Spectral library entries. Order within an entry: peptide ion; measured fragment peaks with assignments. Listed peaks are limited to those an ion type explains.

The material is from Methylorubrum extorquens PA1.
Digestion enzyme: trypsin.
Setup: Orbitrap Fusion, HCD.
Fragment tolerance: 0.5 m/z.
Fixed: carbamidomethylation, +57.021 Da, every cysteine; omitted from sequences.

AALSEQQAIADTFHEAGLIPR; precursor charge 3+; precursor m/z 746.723
• 755.81|100 (y7 or y14(2+))
• 664.14|80 (y12(2+))
• 992.28|70 (y18(2+))
• 740.75|69 (precursor-H2O(3+))
• 728.65|69 (b7)
• 927.55|57 (b18(2+))
• 820.29|56 (y15(2+))
• 628.42|51 (y11(2+))
• 626.52|46 (y6)
• 143.15|41 (b2)
• 884.40|40 (y16(2+))
• 948.71|34 (y17(2+))
Estimated confidence: firm, 99%